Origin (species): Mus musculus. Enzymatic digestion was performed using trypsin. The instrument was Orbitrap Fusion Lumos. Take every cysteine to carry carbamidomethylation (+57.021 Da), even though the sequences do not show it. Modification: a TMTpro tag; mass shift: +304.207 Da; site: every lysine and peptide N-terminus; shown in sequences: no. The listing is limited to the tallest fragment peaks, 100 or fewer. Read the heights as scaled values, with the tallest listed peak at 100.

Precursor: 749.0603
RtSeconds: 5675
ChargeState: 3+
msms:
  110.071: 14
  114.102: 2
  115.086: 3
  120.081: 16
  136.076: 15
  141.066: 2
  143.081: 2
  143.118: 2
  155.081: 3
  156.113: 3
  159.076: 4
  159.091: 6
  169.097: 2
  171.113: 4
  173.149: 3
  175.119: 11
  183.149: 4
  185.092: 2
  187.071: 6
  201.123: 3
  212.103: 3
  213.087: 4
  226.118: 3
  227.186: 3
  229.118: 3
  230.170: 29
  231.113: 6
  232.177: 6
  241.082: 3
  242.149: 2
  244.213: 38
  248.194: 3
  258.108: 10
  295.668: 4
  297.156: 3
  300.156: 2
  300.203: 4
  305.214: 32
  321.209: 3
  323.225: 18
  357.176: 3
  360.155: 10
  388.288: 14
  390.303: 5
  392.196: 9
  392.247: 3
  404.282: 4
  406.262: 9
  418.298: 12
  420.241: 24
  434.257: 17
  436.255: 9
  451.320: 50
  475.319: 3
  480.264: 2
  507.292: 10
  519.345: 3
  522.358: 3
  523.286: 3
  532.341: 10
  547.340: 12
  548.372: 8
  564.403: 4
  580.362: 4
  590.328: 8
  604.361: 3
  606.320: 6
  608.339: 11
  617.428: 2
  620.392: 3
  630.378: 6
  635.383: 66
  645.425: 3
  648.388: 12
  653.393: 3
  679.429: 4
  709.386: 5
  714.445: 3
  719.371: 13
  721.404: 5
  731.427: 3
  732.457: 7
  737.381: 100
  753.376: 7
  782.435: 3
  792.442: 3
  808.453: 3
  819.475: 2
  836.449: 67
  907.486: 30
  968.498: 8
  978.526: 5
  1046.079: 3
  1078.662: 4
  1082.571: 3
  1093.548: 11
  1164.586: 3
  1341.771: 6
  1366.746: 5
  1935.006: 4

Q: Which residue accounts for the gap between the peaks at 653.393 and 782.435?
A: The spacing of 129.042 matches glutamate (E), whose residue mass is 129.043.

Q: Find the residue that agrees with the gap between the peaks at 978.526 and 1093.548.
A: That is a gap of 115.022, so it matches aspartate (D) (residue mass 115.027).

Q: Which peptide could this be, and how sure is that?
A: MATEVAADALGEEW[+15.9949]K 0.90

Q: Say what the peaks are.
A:
- y1, 451.32
- y2, 653.39
- y3, 782.44
- y5, 968.50
- b1, 436.26
- b2, 507.29
- b3, 608.34
- b4, 737.38
- b5, 836.45
- b6, 907.49
- b7, 978.53
- b8, 1093.55
- b9, 1164.59
- y2-H2O, 635.38
- b3-H2O, 590.33
- b4-H2O, 719.37
- a4, 709.39
- a5, 808.45
- internal VAA, 242.15
- internal AAD, 258.11
- internal EVA, 300.16
- internal VAAD, 357.18
- imm W, 159.09
- intact tag, 305.21

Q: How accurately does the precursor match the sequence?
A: Since the calculated m/z is 749.0604, the error works out to -0.1 ppm.

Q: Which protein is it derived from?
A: Small ribosomal subunit protein eS6 (Rps6, P62754), residues 32 to 46.

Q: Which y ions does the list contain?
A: y1, y2, y3 and y5.